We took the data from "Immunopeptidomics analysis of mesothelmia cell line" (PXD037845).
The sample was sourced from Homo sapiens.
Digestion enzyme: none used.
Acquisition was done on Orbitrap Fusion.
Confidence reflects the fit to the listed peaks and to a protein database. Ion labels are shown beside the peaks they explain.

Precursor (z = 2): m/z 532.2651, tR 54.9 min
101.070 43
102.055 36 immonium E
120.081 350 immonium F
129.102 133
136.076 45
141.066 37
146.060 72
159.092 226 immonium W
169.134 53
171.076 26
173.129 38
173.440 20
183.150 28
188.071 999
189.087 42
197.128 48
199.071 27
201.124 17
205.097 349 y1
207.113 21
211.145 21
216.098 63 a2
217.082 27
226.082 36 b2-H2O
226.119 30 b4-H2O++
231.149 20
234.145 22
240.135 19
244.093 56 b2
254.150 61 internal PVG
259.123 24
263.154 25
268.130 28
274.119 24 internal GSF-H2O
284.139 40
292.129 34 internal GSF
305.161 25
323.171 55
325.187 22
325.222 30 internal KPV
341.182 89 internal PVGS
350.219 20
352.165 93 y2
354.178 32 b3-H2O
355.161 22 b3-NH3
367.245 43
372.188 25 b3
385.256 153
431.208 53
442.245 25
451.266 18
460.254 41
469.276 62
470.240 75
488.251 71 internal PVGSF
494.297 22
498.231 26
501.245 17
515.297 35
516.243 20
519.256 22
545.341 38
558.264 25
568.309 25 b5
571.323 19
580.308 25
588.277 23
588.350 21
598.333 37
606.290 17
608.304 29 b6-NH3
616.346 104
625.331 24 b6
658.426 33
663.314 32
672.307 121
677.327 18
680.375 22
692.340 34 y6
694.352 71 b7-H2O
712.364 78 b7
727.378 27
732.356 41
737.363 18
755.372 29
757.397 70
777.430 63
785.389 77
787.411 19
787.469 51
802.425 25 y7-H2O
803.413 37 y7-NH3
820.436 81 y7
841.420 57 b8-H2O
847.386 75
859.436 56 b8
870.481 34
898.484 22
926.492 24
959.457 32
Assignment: NEKPVGSFW (prob. 99%)
Modifications: none
Molecular formula: C50H70N12O14
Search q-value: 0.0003
Organism: Homo sapiens
Order not fixed by the main ion series: N1-E2, P4-V5